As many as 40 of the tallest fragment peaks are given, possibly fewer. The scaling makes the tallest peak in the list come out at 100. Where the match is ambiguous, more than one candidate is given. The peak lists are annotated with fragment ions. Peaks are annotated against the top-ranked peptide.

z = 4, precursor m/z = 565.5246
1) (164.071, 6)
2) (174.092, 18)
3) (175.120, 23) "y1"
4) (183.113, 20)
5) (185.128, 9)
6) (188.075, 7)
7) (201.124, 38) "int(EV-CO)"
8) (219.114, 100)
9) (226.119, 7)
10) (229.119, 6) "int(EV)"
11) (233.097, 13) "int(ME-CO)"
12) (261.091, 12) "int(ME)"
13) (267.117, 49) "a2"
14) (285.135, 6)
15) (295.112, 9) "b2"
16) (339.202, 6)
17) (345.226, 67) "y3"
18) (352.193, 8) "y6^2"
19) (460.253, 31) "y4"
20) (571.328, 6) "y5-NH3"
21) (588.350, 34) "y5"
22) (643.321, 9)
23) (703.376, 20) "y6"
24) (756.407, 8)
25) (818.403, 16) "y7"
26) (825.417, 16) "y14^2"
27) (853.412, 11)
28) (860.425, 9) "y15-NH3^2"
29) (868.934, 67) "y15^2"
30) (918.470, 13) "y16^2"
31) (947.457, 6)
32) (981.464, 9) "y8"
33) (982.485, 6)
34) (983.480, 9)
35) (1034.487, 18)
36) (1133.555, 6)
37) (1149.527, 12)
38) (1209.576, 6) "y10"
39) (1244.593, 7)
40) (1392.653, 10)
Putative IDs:
* YMEVSGNLRDLYDDKDGLR - very high
Elemental formula: C96H151N27O34S
Precursor error: +2.5 ppm
Source protein: Splicing factor 3A subunit 3 (SF3A3, Q12874)
Residues: 50-68
Residues the ladder does not order: Y1-M2, G6-R9, D10-L11, G17-L18

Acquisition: The sample was sourced from Homo sapiens. Cell lysates digested; peptides fractionated (HLB fractions), phosphopeptides enriched by IMAC (fractions 1, 2-3) or TiO2 (elutions 1, 2); non-enriched peptides also analysed; LC-MS/MS on Q Exactive, duplicate injections. The sample: material: cultured colon cancer cells; method: Q Exactive LC-MS/MS. Cleaved with trypsin. The spectra were recorded with HCD fragmentation.